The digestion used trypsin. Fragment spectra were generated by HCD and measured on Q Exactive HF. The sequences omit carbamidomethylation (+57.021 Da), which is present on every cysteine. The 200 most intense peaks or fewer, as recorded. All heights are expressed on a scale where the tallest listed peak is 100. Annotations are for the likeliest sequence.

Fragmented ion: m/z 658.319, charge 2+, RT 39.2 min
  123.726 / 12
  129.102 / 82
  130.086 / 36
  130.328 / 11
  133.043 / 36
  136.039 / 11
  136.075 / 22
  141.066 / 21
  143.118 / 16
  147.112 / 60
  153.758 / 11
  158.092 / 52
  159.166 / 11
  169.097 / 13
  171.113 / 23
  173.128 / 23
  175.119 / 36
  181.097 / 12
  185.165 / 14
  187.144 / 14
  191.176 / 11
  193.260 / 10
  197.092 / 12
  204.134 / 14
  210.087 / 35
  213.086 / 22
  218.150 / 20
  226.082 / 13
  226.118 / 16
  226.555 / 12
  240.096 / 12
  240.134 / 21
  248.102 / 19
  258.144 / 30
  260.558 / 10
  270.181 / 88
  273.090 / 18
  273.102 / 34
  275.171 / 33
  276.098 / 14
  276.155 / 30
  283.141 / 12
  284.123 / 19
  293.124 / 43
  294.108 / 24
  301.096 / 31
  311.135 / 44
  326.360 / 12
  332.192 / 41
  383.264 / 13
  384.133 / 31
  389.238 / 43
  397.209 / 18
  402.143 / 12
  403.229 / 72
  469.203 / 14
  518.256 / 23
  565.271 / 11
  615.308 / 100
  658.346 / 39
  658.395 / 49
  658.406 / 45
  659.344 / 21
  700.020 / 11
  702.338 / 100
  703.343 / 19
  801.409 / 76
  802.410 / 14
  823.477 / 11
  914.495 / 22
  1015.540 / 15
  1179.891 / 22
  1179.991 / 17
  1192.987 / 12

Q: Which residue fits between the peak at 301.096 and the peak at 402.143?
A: The separation is 101.047, consistent with threonine (T) at residue mass 101.048.

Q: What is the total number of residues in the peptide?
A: The peptide is 13 residues long.

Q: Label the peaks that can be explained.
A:
147.112: y1 +K
218.150: y2 +A
275.171: y3 +G
332.192: y4 +G
403.229: y5 +A
518.256: y6 +D
615.308: y7 +P
702.338: y8 +S
801.409: y9 +V
914.495: y10 +I
1015.540: y11 +T
141.066: b1 +(+26.02)-N
301.096: b2 +C
402.143: b3 +T
129.102: y1-H2O
130.086: y1-NH3
258.144: y3-NH3
384.133: b3-H2O
273.102: a2
213.086: int. PD
284.123: int. PDA
469.203: int. PDAGGA
133.043: immonium C(cam)
703.343: y8 isotope
802.410: y9 isotope

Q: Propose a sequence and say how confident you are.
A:
1. (+26.02)-NCTIVSPDAGGAK, probability 90%

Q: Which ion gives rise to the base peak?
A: The identity of the m/z 702.338 peak is y8: the last 8 residues (SPDAGGAK), charge 1+.

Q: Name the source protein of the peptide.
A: Ribose-phosphate pyrophosphokinase 1 (PRPS1, P60891), residues 164 to 176.

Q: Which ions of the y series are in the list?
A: y1, y2, y3, y4, y5, y6, y7, y8, y9, y10 and y11.